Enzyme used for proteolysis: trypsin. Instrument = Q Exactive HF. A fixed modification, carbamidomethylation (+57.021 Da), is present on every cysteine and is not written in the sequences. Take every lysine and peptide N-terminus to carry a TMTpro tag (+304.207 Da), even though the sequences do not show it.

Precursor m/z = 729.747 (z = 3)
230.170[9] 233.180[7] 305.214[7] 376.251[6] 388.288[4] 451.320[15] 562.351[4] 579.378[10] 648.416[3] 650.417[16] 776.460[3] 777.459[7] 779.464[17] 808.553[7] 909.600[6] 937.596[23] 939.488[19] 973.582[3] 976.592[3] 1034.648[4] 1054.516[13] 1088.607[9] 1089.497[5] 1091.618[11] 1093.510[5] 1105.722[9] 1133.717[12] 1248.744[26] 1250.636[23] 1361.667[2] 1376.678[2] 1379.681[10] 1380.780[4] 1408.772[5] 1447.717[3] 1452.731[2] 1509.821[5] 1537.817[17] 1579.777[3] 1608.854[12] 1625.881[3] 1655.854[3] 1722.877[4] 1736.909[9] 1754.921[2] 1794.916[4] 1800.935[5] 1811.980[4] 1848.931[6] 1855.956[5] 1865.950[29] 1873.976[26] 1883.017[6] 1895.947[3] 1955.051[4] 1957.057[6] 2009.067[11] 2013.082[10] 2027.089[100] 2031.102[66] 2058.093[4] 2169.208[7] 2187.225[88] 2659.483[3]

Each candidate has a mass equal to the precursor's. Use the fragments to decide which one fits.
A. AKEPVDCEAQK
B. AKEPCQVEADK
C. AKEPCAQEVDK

Result: A, AKEPVDCEAQK.

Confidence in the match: secure, 99%
Fragment ions: 305.214 tag ion | 376.251 b1 | 451.320 y1 | 562.351 y2-NH3 | 579.378 y2 | 650.417 y3 | 779.464 y4 | 808.553 b2 | 909.600 a3 | 937.596 b3 | 939.488 y5 | 1034.648 b4 | 1054.516 y6 | 1105.722 a5 | 1133.717 b5 | 1248.744 b6 | 1250.636 y8 | 1361.667 y9-H2O | 1379.681 y9 | 1380.780 a7 | 1408.772 b7 | 1509.821 a8 | 1537.817 b8 | 1608.854 b9 | 1736.909 b10 | 1811.980 y10 | 2187.225 prec